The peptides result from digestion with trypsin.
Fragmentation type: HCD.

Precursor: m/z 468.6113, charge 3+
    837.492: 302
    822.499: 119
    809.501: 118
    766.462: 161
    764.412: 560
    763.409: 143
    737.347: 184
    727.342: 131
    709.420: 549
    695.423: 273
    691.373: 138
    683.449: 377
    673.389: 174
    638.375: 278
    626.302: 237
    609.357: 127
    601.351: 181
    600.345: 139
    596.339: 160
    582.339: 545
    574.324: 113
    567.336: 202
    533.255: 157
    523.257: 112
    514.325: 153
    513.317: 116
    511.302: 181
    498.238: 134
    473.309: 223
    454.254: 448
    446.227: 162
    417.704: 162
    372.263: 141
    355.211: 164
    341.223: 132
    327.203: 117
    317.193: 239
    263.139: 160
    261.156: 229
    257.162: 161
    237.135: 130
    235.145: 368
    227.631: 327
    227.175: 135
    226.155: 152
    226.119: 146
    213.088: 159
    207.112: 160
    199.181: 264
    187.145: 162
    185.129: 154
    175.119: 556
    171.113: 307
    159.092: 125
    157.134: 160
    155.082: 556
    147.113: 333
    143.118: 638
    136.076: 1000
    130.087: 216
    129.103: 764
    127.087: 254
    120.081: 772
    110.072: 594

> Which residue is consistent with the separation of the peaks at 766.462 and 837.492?
Peak-to-peak difference 71.030; matches alanine (A), residue mass 71.037.

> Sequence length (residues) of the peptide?
Peptide length = 14 residues.

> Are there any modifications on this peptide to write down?
Modifications to report: none.

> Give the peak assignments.
mz,ion
175.119,y1 +R
317.193,y3 +AA
454.254,y4 +H
227.631,y4²⁺
567.336,y5 +L
638.375,y6 +A
709.420,y7 +A
355.211,y7²⁺
822.499,y8 +L
511.302,b5
582.339,b6 +A
695.423,b7 +L
766.462,b8 +A
837.492,b9 +A
809.501,a9
327.203,internal ALAA
110.072,imm(H)

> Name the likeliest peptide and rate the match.
- GRPTVALAALHAAR, probability 0.99

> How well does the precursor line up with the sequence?
The calculated value is m/z 468.6125, and the resulting error is -2.6 ppm.

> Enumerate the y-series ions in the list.
y1, y3, y4, y5, y6, y7 and y8.

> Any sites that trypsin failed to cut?
Count: 0.